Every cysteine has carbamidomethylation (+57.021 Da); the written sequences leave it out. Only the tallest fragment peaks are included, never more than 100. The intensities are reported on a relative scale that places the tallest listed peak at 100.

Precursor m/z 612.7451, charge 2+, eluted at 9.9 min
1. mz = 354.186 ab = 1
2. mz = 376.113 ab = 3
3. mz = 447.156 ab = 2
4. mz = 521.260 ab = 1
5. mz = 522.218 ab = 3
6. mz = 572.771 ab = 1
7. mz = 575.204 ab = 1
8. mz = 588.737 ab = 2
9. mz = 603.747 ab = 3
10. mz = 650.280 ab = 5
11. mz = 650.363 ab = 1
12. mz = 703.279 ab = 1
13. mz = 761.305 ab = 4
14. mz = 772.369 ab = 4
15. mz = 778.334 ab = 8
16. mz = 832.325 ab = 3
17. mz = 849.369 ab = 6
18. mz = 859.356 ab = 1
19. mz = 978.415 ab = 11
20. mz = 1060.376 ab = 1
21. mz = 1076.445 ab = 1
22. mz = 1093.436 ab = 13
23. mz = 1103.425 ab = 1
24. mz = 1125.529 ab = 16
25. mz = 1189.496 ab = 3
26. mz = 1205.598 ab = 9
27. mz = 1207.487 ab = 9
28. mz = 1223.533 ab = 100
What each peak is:
- 522.22: y4+
- 650.28: y5+
- 778.33: y6+
- 849.37: y7+
- 978.42: y8+
- 1093.44: y9+
- 376.11: b3+
- 447.16: b4+
- 575.20: b5+
- 703.28: b6+
- 832.33: b7+
- 761.31: y6-NH3+
- 1060.38: b9-H2O+
- 603.75: precursor-H2O++
Putative peptide: MDEAQQEMDK
ID confidence: firm, 99%
Mods: none | Elemental formula: C47H77N13O21S2 | Theoretical neutral mass: 1223.4798 Da | Mass error: -3.4 ppm | Matched intensity: 30% | Bonds covered: 7 of 9 | Protein match: Rab-GAP TBC domain-containing protein (PDIGIT_LOCUS14300, A0A9W4USN5) | Position in protein: 1029-1038 | Organism: Periconia digitata | Neutral mass: 1223.476 Da | Order taken from the database: M8-K10

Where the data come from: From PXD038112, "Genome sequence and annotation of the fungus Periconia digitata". The analysed material came from Periconia digitata. Proteomic data were generated to support genome annotation of the fungus Periconia digitata, grown in several liquid media. Mycelium proteins were extracted sequentially with different buffers and analysed by LC-MS/MS. Sample details: strain: Y3 (CNCM I-4278); material: mycelium. Cleavage enzyme: trypsin. Spectra from timsTOF Pro.